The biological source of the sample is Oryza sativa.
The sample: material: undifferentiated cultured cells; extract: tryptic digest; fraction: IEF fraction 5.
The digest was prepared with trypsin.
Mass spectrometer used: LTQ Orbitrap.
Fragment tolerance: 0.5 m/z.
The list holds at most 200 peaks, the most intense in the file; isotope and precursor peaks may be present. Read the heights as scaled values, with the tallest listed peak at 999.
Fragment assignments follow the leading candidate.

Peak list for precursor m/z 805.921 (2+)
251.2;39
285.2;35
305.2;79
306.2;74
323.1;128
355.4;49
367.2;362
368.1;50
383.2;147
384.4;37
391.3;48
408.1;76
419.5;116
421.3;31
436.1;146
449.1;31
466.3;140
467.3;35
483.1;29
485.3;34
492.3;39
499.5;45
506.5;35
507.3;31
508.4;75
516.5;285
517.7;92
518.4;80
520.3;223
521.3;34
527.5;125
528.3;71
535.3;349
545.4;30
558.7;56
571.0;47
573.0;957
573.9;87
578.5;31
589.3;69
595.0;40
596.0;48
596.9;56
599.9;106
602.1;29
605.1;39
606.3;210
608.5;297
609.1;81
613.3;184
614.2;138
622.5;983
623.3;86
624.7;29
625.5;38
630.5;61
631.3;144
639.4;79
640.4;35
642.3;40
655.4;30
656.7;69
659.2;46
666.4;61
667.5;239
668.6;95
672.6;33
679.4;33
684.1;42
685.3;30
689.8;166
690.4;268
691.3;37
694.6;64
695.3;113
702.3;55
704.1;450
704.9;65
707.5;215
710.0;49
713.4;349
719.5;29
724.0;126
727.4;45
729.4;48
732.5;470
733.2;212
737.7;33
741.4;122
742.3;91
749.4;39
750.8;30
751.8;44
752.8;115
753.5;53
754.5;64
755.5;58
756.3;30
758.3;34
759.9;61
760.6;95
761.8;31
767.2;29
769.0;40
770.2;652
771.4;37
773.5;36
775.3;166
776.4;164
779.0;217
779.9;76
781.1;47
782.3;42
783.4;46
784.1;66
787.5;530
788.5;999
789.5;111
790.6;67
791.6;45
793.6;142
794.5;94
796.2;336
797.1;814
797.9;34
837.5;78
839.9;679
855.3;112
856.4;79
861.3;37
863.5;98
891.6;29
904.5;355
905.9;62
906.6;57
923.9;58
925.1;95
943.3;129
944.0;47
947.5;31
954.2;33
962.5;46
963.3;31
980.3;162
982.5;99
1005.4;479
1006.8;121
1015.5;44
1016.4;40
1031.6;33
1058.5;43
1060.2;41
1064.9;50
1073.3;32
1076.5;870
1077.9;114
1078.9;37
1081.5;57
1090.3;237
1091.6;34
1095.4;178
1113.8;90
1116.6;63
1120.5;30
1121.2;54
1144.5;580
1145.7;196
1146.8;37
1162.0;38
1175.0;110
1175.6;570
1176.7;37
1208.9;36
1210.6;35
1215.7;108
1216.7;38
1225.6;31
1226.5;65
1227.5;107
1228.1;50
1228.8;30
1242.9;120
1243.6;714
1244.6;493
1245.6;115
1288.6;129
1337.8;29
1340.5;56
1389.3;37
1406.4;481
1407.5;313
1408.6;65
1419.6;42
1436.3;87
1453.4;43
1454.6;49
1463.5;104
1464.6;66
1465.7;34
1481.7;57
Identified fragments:
516.5  y4+
631.3  y5+
904.5  y7+
1005.4  y8+
1076.5  y9+
1175.6  y10+
1288.6  y11+
713.4  y12++
323.1  b3+
436.1  b4+
535.3  b5+
606.3  b6+
707.5  b7+
613.3  y5-H2O+
1058.5  y9-H2O+
305.2  b3-H2O+
589.3  b6-NH3+
690.4  b7-NH3+
962.5  b9-H2O+
797.1  parent-H2O++
691.3  b7-NH3+ 13C
963.3  b9-H2O+ 13C
1176.7  y10+ 13C
Candidates:
1. ANHLVATSWDNQVR: 90%
Mods: none | Formula: C69H107N23O22 | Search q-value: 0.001 | Observed mass: 1609.827 Da